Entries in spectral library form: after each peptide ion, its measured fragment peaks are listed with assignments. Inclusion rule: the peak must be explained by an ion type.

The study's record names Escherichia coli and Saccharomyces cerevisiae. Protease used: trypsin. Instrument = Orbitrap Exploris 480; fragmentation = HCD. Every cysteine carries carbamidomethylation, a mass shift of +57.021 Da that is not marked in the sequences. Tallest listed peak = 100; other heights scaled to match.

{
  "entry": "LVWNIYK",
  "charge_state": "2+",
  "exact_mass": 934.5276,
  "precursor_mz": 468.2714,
  "mz": [129.102,130.087,136.076,147.113,159.092,185.165,200.138,213.160,228.133,286.157,301.130,310.176,400.200,414.211,423.262,520.281,537.304,723.382,822.443],
  "rel_int": [12,5,10,13,19,100,16,18,6,4,49,35,9,20,14,5,13,67,17],
  "ion": ["y1-H2O","y1-NH3","immonium Y","y1","immonium W","a2","internal-NI-CO","b2","internal-NI","internal-VW","internal-WN","y2","internal-VWN","internal-WNI","y3","y4-NH3","y4","y5","y6"]
}
How sure: 0.99